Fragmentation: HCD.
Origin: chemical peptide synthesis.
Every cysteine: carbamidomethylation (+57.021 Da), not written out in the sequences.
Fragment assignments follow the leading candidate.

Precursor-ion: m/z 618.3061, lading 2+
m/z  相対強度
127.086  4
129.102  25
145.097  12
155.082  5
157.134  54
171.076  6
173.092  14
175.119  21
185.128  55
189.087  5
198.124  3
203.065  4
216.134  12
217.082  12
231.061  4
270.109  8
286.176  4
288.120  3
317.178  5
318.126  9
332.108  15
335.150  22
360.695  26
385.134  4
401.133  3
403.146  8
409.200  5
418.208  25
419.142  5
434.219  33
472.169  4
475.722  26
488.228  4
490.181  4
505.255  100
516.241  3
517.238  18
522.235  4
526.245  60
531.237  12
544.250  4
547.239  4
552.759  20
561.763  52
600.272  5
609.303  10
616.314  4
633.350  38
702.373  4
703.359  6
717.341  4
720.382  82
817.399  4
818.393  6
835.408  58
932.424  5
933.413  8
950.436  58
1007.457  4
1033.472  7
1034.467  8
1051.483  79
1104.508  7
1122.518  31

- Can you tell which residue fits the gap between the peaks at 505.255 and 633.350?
  The match is lysine (K): gap 128.095, residue mass 128.095.

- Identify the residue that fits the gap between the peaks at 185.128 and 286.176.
  Between the peaks lies a gap of 101.048, matching threonine (T), for which the residue mass is 101.048.

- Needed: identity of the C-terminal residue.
  Arginine [R].

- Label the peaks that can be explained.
  y1 = 175.119, y2 = 335.150, y3 = 434.219, y4 = 505.255, y5 = 633.350, y5++ = 317.178, y6 = 720.382, y6++ = 360.695, y7 = 835.408, y7++ = 418.208, y8 = 950.436, y8++ = 475.722, y9 = 1051.483, y9++ = 526.245, y10 = 1122.518, y10++ = 561.763, b2 = 185.128, b3 = 286.176, y2-NH3 = 318.126, y4-NH3 = 488.228, y6-H2O = 702.373, y6-NH3 = 703.359, y7-H2O = 817.399, y7-H2O++ = 409.200, y8-H2O = 932.424, y8-NH3 = 933.413, y9-H2O = 1033.472, y9-H2O++ = 517.238, y10-H2O = 1104.508, y10-H2O++ = 552.759, a2 = 157.134, prec-H2O++ = 609.303, int(AT-CO) = 145.097, int(AT-H2O) = 155.082, int(AT) = 173.092, int(TD-CO) = 189.087, int(SK-H2O) = 198.124, int(DS) = 203.065, int(SK) = 216.134, int(TD) = 217.082, int(DD) = 231.061, int(ATD-H2O) = 270.109, int(ATD) = 288.120, int(TDD) = 332.108, int(ATDD) = 403.146, int(TDDS) = 419.142, y9-H2O M+1 = 1034.467

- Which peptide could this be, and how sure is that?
    IATDDSKAVCR (0.99)

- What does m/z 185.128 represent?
  For m/z 185.128, the assignment is b2: the first 2 residues (IA), charge 1+.

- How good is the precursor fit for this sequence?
  The error is 0.0 ppm relative to the theoretical m/z of 618.3061.

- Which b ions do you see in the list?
  b2 and b3.

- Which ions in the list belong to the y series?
  y1, y2, y3, y4, y5, y6, y7, y8, y9 and y10.